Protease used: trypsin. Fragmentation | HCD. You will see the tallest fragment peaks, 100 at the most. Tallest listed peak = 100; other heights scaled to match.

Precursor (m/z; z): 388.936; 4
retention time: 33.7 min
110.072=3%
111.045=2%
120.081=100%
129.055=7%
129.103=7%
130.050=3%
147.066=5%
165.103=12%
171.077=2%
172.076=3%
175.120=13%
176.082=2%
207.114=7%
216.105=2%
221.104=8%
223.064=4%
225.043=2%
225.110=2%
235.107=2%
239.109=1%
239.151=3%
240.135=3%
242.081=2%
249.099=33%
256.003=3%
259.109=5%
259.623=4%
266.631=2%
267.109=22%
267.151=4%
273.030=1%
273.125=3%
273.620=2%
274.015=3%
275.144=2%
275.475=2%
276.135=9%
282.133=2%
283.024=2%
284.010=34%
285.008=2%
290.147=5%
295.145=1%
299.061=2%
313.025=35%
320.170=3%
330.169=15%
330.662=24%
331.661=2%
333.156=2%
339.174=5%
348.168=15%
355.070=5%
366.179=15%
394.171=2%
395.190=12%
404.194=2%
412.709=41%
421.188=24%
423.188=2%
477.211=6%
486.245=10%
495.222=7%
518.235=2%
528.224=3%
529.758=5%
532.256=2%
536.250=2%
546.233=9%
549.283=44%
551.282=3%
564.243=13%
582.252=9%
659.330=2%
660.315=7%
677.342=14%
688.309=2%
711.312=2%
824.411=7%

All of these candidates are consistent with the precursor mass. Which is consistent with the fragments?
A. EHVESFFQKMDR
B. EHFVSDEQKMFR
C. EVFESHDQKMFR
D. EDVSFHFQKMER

Best fit: A

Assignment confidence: confident, 99%
Identified fragments: y(1) (175.12) | y(2) (290.15) | y(3) (421.19) | y(4) (549.28) | y(4)++ (275.14) | y(5) (677.34) | y(5)++ (339.17) | y(6) (824.41) | y(6)++ (412.71) | y(6)+++ (275.48) | y(7)++ (486.25) | y(8)++ (529.76) | b(2) (267.11) | b(3) (366.18) | b(4) (495.22) | b(5) (582.25) | y(4)-NH3 (532.26) | y(4)-NH3++ (266.63) | y(5)-H2O (659.33) | y(5)-NH3 (660.32) | y(5)-H2O++ (330.17) | y(5)-NH3++ (330.66) | y(6)-NH3++ (404.19) | b(2)-H2O (249.10) | b(3)-H2O (348.17) | b(4)-H2O (477.21) | b(4)-H2O++ (239.11) | b(5)-H2O (564.24) | b(6)-H2O (711.31) | internal-SF-CO (207.11) | internal-SF (235.11) | internal-FF-CO (267.15) | internal-FQ (276.14) | internal-FF (295.15) | imm(H) (110.07) | imm(F) (120.08)